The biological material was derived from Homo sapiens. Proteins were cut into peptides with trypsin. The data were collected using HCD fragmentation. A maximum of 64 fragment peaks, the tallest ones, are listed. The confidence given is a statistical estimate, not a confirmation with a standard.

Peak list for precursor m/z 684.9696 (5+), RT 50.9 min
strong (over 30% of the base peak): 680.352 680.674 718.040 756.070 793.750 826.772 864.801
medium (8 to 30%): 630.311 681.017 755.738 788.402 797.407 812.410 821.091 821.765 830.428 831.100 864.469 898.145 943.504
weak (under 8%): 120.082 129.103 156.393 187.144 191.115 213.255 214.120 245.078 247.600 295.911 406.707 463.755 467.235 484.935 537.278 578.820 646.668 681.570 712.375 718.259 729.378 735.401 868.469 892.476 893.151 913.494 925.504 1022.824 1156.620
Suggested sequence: TKGVDEVTIVNILTNRSNAQRQDIAFAYQR (highly likely, 90%)
Molecular formula: C147H242N46O48
Matched intensity: 76%
From protein: Annexin A2 (ANXA2, P07355)
Neutral mass: 3419.812 Da
Peak annotations: imm(F) 120.082, internal VN 214.120, internal DE 245.078, b(8)-H2O++ 406.707, y(4)+ 537.278, b(11)++ 578.820, b(6)+ 630.311, y(16)+++ 646.668, y(17)+++ 680.352, p-NH3^5 681.570, y(18)+++ 718.040, b(7)+ 729.378, y(19)+++ 755.738, y(19)+++ 13C 756.070, y(20)+++ 793.750, b(8)-H2O+ 812.410, y(21)+++ 826.772, b(8)+ 830.428, y(22)+++ 864.469, y(22)+++ 13C 864.801, y(7)+ 868.469, y(23)+++ 898.145, b(9)-H2O+ 925.504, b(9)+ 943.504, b(11)+ 1156.620